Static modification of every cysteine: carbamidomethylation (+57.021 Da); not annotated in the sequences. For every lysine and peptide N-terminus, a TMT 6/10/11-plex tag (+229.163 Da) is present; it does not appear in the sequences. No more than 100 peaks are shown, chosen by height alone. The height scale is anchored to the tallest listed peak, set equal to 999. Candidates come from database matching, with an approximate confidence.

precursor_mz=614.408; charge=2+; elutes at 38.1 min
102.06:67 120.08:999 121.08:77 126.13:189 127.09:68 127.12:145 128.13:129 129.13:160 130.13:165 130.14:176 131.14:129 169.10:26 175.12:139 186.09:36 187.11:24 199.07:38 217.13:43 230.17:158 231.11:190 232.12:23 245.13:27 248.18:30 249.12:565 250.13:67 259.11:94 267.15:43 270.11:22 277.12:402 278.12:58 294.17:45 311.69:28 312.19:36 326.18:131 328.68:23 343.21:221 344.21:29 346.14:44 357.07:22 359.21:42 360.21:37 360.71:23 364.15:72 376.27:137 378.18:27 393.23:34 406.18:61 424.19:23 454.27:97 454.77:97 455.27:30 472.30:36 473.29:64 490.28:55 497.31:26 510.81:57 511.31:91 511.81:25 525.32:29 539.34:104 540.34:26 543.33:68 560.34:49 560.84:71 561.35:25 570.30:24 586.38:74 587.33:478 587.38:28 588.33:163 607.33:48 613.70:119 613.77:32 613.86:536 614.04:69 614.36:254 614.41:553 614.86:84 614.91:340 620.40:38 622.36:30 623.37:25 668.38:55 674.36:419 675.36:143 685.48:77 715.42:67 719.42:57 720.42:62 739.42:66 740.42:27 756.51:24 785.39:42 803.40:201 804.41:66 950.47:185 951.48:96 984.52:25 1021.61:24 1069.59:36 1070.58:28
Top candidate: ELAPVLK
Chance of being right: 0.90
Alternative assignments: none
Modifications: only the fixed ones; Monoisotopic mass: 1226.8004 Da; Explained intensity: 24%; Bonds covered: 4 of 6; Protein's organism: Oceanidesulfovibrio marinus; Order taken from the database: P4-L6
Ions assigned:
- 376.27: y1
- 685.48: y4
- 756.51: y5
- 359.21: b1
- 472.30: b2
- 543.33: b3
- 614.41: precursor++
- 102.06: immonium E
- 230.17: whole tag
- 126.13: tag reporter
- 127.12: tag reporter
- 128.13: tag reporter
- 129.13: tag reporter
- 130.13: tag reporter
- 130.14: tag reporter
- 131.14: tag reporter
- 614.91: precursor++ M+1

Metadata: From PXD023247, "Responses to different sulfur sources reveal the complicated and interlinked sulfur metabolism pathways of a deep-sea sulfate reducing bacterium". The origin of the sample is Oceanidesulfovibrio marinus. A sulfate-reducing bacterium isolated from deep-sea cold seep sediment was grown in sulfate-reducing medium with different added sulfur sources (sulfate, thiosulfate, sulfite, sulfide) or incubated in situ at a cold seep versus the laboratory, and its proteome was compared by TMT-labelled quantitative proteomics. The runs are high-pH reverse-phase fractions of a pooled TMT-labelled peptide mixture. Sample details: run type: fraction series; strain: CS1; material: cells. Peptides were produced with trypsin as the protease. Instrument: Q Exactive Plus (fragmentation by HCD).